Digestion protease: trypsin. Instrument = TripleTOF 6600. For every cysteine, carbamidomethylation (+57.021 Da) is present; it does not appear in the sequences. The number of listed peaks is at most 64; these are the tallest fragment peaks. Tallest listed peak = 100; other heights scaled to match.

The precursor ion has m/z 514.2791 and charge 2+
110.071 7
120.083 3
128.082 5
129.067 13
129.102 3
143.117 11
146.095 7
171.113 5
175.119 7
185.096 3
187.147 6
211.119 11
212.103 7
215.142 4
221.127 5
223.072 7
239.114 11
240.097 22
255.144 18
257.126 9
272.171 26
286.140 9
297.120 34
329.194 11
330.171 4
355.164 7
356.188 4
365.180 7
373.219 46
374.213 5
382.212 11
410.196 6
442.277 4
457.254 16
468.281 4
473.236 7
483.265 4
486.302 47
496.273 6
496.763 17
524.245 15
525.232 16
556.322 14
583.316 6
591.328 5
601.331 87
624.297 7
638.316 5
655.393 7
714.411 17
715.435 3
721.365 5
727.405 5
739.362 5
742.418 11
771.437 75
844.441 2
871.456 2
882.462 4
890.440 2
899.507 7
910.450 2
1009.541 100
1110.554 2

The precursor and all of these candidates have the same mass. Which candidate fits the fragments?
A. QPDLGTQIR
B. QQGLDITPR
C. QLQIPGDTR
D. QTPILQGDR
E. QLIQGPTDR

B
The b and y ion matches total 2 for A, 9 for B, 2 for C, 2 for D and 2 for E.

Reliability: 99%
Fragment annotation: int GL-CO (143.12), int GL (171.11), y1 (175.12), b2-H2O (239.11), b2-NH3 (240.10), y2-NH3 (255.14), b2 (257.13), y2 (272.17), int GLD (286.14), b3-NH3 (297.12), y3-NH3 (356.19), y3 (373.22), b4-NH3 (410.20), y4 (486.30), b5-H2O (524.25), b5-NH3 (525.23), y5-H2O (583.32), y5 (601.33), b6-NH3 (638.32), y6 (714.41), b7-NH3 (739.36), y7 (771.44), y8-NH3 (882.46), y8 (899.51)